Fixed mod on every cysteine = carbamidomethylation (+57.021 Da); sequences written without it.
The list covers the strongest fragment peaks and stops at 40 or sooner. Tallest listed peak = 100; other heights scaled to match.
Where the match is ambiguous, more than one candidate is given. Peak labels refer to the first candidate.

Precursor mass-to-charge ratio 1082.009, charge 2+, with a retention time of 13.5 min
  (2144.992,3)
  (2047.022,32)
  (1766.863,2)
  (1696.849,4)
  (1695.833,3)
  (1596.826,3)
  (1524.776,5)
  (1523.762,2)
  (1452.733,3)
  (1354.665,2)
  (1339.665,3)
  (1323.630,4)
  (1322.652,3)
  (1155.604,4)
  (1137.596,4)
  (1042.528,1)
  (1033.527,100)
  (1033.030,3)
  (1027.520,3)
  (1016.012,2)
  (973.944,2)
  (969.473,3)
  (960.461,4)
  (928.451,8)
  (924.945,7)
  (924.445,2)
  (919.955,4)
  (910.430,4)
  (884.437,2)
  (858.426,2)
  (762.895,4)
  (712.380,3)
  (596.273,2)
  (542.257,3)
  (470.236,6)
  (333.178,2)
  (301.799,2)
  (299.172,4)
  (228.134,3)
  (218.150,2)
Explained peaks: {"218.150": "y(2) +AK", "333.178": "y(3) +D", "470.236": "y(4) +H", "712.380": "y(6) +NK", "928.451": "y(8) +SE", "1027.520": "y(9) +V", "1155.604": "y(10) +K", "228.134": "b(2) +LN", "299.172": "b(3) +A", "542.257": "b(6) +AGD", "1339.665": "y(12)-98", "1452.733": "y(13)-98", "1695.833": "y(16)-98", "1766.863": "y(17)-98", "596.273": "b(7)-17", "910.430": "b(10)-98", "1137.596": "b(12)-98", "924.445": "b(18)-98^2", "1033.030": "parent-98^2", "1696.849": "y(16)-98+i"}
Shortlist:
#1 LNAAGDAIS[Phospho]DKVSENKHDAK 95%
Molecular formula: C86H144N27O36P | Bonds covered: 10 of 19 | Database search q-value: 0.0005 | Order not shown by the fragments: L1-N2, A4-D6, A7-D10, S13-E14, N15-K16, A19-K20

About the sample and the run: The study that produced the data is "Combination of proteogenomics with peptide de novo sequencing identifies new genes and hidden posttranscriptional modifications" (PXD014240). The sample under study is from Sordaria macrospora. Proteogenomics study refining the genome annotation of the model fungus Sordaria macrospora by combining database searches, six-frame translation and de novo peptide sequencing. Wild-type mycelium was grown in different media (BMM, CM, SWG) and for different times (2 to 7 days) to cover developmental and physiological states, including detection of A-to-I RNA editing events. Sample details: strain: R19027 (wild type); genotype: wild type; genome: PRJNA391581; material: mycelium; time: 7 days; medium: BMM liquid medium; method: trypsin digestion, pH 8. Cleavage enzyme: trypsin.